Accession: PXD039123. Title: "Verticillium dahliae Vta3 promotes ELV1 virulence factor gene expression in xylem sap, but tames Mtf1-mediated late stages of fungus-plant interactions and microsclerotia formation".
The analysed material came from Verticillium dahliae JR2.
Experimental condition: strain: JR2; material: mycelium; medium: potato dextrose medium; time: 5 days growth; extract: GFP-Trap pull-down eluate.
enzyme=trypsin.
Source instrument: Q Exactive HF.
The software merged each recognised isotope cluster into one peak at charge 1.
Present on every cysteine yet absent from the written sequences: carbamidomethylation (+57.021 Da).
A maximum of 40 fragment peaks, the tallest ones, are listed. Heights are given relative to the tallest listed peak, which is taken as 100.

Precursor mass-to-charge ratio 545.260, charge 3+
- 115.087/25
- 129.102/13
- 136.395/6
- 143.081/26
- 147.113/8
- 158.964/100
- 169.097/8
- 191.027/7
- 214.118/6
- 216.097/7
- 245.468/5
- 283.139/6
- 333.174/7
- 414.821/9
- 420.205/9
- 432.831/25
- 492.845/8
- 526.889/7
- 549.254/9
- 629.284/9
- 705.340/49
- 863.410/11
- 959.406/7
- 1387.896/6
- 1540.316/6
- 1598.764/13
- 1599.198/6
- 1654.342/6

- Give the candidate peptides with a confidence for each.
  AAAASGAEAASAGVESGEK
Match probability: 99%

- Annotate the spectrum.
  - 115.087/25 a2
- 129.102/13 y1-H2O
- 136.395/6 unassigned
- 143.081/26 b2
- 147.113/8 y1
- 158.964/100 unassigned
- 169.097/8 unassigned
- 191.027/7 unassigned
- 214.118/6 b3
- 216.097/7 int(ASG)
- 245.468/5 unassigned
- 283.139/6 unassigned
- 333.174/7 y3
- 414.821/9 unassigned
- 420.205/9 y4
- 432.831/25 unassigned
- 492.845/8 unassigned
- 526.889/7 unassigned
- 549.254/9 y5
- 629.284/9 b8
- 705.340/49 y7
- 863.410/11 y9
- 959.406/7 unassigned
- 1387.896/6 unassigned
- 1540.316/6 unassigned
- 1598.764/13 unassigned
- 1599.198/6 unassigned
- 1654.342/6 unassigned